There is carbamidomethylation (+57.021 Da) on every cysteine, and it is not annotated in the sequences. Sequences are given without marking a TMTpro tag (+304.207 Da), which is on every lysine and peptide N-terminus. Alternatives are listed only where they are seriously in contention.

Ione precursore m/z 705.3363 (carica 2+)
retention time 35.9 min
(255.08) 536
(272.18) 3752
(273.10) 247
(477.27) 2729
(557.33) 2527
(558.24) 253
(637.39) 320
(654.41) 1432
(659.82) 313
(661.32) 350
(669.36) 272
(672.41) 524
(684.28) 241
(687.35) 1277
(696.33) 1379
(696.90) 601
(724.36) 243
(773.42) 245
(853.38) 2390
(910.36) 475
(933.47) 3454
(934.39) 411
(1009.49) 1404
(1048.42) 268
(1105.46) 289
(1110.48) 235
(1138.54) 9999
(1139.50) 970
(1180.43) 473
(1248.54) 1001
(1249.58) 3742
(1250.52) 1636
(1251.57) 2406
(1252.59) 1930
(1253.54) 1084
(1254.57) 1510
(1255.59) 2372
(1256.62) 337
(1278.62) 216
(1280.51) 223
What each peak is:
ion	m/z
y2 +PR	272.18
y5 +GVE	557.33
y7 +SE	773.42
y8 +C	933.47
y9 +D	1048.42
b2 +GD	477.27
b3 +C	637.39
b4 +S	724.36
b5 +E	853.38
b6 +G	910.36
b7 +V	1009.49
b8 +E	1138.54
y2-NH3	255.08
y6-NH3	669.36
a8	1110.48
y5 13C	558.24
y8 13C	934.39
b8 13C	1139.50
Peptide matches:
  GDCSEGVEPR, probability 99%
Mods: only the fixed ones
Molecular formula: C50[13C]7H93N15[15N]2O22S
Theoretical neutral mass: 1408.6577 Da
Bond coverage: 8 of 9
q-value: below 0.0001
Protein: Diacylglycerol O-acyltransferase (KY5_7376, A0A291QLP0)
Residues: 240-249
Measured neutral mass: 1408.658 Da
Order not shown by the fragments: P9-R10

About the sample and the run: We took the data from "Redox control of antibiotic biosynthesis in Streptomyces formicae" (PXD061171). Material from Streptomyces formicae was analysed. Conditions of this sample: material: whole-cell biomass; medium: SFM agar; time: 5 days growth. enzyme=trypsin. Fragment spectra were generated by CID and measured on Orbitrap Eclipse. Low-resolution MS/MS; allow 0.5 m/z on fragment masses.